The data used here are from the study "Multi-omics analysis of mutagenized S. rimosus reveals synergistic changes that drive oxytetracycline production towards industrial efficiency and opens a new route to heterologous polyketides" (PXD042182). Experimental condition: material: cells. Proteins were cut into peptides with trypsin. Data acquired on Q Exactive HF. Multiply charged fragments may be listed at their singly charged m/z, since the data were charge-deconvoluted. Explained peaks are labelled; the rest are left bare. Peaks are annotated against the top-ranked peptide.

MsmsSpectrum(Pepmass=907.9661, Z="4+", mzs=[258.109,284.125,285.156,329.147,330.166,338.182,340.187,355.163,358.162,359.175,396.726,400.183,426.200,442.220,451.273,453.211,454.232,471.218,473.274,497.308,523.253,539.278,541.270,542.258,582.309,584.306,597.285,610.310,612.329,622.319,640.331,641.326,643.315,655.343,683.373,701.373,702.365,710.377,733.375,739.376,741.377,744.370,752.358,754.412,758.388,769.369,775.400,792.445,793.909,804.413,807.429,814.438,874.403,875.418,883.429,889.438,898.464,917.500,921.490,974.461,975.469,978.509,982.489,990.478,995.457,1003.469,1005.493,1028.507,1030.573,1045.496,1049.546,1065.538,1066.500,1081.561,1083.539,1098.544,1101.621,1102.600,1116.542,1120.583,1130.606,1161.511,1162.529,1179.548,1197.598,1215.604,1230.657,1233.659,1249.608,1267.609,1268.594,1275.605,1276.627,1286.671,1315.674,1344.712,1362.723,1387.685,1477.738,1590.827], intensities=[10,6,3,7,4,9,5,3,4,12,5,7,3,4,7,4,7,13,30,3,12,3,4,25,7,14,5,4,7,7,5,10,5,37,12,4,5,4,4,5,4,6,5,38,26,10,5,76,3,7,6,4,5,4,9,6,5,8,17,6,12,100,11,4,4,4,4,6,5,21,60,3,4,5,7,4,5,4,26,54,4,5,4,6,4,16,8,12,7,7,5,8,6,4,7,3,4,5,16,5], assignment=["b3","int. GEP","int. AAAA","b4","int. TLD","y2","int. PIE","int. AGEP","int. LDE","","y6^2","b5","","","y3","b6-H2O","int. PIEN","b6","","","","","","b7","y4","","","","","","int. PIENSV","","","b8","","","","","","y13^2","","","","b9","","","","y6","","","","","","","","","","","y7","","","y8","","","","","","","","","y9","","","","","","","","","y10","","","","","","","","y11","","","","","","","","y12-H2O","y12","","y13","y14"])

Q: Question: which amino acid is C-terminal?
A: Arginine, i.e. R.

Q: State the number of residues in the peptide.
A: The peptide has 36 residues.

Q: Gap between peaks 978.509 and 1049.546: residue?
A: The two peaks differ by 71.037; this matches alanine (A), residue mass 71.037.

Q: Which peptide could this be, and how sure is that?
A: AGEAAAALVPIENSVEGGVTTTLDELAAGEPLMIYR (firm, 99%)

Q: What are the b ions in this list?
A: b3, b4, b5, b6, b7, b8 and b9.

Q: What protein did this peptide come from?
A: Prephenate dehydratase (pheA, A0ABY3Z366), residues 46 to 81.

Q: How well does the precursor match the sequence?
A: The error is +0.3 ppm, given a calculated m/z of 907.9658.